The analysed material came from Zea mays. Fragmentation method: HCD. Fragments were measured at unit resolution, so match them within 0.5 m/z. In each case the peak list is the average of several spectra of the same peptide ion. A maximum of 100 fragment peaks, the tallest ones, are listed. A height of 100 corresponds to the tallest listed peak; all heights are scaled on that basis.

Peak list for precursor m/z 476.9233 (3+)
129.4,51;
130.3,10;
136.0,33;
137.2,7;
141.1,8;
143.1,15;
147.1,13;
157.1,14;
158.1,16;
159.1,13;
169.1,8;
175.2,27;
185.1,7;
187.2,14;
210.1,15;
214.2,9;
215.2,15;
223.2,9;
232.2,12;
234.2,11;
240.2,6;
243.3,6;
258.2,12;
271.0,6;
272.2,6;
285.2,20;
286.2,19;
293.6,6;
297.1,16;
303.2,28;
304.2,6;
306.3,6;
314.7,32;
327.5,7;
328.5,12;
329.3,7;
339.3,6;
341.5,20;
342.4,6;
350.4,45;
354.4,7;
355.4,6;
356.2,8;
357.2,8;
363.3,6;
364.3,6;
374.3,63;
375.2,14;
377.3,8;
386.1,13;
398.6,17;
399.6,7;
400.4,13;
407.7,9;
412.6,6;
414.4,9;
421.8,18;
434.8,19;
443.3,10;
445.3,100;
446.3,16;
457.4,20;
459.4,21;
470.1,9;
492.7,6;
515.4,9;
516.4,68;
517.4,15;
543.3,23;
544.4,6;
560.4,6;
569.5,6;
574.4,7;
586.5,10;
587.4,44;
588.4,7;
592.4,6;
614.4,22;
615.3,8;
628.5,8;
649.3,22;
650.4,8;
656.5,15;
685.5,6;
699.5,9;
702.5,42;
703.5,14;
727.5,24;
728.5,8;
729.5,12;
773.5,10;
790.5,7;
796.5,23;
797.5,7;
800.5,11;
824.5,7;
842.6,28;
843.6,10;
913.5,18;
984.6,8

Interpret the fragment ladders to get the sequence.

A precursor at m/z 476.9233 with charge 3+ means a neutral mass of 1427.748 Da.

y ladder (C-terminus first), start = water + proton (19.018):
y1 175.2: +156.2 = R
y2 232.2: +57.0 = G
y3 303.2: +71.0 = A
y4 374.3: +71.1 = A
y5 445.3: +71.0 = A
y6 516.4: +71.1 = A
y7 587.4: +71.0 = A
y8 702.5: +115.1 = D
y9 773.5: +71.0 = A
Last y ion to MH+: 655.3 = unidentified residues

From a start of one proton (1.007), the b ions read from the N-terminal end:
b(n) 414.4: +413.4 = unidentified residues
b(n) 543.3: +128.9 = E
b(n) 656.5: +113.2 = L/I
b(n) 727.5: +71.0 = A
b(n) 842.6: +115.1 = D
b(n) 913.5: +70.9 = A
b(n) 984.6: +71.1 = A

So far the sequence reads <gap 413.4>ELADAAAAAGR, with masses in place of the unread parts. L is written for L/I.

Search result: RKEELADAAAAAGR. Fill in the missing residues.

413.4 = RKE (calculated 413.239)
Its calculated mass is 1427.748 Da, and the precursor gives 1427.748.

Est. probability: 99%
Matched peaks: [(175.2, "y(1) +R"), (232.2, "y(2) +G"), (303.2, "y(3) +A"), (374.3, "y(4) +A"), (445.3, "y(5) +A"), (223.2, "y(5)^2"), (516.4, "y(6) +A"), (587.4, "y(7) +A"), (702.5, "y(8) +D"), (773.5, "y(9) +A"), (414.4, "b(3) +RKE"), (543.3, "b(4) +E"), (272.2, "b(4)^2"), (656.5, "b(5) +L"), (727.5, "b(6) +A"), (842.6, "b(7) +D"), (421.8, "b(7)^2"), (913.5, "b(8) +A"), (457.4, "b(8)^2"), (984.6, "b(9) +A"), (157.1, "y(1)-H2O"), (158.1, "y(1)-NH3"), (214.2, "y(2)-H2O"), (215.2, "y(2)-NH3"), (356.2, "y(4)-H2O"), (824.5, "b(7)-H2O"), (515.4, "a(4)"), (699.5, "a(6)"), (285.2, "b(2) or y(3)-H2O"), (375.2, "y(4)+i"), (446.3, "y(5)+i"), (517.4, "y(6)+i"), (544.4, "b(4)+i"), (588.4, "y(7)+i"), (703.5, "y(8)+i"), (728.5, "b(6)+i"), (843.6, "b(7)+i")]